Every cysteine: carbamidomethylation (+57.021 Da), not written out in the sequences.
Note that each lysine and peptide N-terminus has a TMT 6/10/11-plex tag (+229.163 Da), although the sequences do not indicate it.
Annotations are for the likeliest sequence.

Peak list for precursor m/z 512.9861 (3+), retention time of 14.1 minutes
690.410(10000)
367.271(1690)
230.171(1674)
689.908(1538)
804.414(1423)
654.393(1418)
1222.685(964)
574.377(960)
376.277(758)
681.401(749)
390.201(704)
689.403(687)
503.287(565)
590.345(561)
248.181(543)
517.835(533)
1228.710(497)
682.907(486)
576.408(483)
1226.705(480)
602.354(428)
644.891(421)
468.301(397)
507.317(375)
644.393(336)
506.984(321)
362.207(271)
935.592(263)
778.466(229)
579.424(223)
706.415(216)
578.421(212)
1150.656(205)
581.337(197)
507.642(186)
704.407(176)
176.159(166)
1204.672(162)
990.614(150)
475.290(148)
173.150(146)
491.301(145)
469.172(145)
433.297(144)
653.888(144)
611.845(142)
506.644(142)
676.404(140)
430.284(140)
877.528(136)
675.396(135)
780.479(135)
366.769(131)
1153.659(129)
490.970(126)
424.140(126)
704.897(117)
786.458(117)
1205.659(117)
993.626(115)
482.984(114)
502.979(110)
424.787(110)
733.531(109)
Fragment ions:
376.277  y1
733.531  y2
367.271  y2++
424.787  y3++
935.592  y4
468.301  y4++
517.835  y5++
574.377  y6++
390.201  b1
503.287  b2
602.354  b3
804.414  b5
581.337  b6++
362.207  a1
475.290  a2
506.984  prec-H2O+++
230.171  intact tag
507.317  prec-H2O+++ isotope
Ranking:
1. CLVSDKK (secure)
Modified residues: only the fixed ones | Theoretical neutral mass: 1535.9314 Da | Error: +3.3 ppm | Bond coverage: 6 of 6 | Taxon: Chlamydomonas reinhardtii | Precursor neutral mass: 1535.936 Da | Order not shown by the fragments: none

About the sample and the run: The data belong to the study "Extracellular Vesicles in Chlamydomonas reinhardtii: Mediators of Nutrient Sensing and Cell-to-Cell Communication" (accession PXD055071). Sample origin: Chlamydomonas reinhardtii. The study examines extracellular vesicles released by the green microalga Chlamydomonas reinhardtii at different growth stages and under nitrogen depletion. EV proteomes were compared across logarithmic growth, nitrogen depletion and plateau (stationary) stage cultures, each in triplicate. Recorded for this sample: material: extracellular vesicles from culture medium. Enzyme: trypsin. Instrument: Orbitrap Fusion; fragmentation: HCD.